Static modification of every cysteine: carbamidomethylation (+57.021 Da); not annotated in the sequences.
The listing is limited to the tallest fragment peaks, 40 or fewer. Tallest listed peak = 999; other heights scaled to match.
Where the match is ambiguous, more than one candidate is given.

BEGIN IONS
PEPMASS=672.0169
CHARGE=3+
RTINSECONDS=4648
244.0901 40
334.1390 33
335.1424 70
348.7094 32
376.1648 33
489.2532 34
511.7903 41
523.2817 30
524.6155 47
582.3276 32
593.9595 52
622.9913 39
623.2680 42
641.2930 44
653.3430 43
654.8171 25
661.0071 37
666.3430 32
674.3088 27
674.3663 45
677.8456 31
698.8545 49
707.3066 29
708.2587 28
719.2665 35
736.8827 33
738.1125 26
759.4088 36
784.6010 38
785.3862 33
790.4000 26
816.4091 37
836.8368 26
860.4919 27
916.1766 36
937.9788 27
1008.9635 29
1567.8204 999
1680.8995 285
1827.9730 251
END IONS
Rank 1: GEFLPFMIGDKNYELLK 30% or GEFIPFMIGDKNYELLK 30%
Annotated peaks under the best match: 1567.8204 is y13; 1680.8995 is y14; 1827.9730 is y15; 653.3430 is y11-H2O++; 489.2532 is int(LPFM); 334.1390 is b3; 666.3430 is precursor-NH3+++

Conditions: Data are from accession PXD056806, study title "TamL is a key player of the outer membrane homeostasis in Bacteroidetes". Derived from Flavobacterium johnsoniae. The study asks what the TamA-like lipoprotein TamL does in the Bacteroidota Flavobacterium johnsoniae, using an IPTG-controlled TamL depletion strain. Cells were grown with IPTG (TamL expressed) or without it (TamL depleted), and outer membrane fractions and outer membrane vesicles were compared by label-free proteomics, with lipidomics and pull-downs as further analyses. Sample details: medium: CYE medium. Proteins were subjected to digestion with trypsin. Recorded on timsTOF Pro.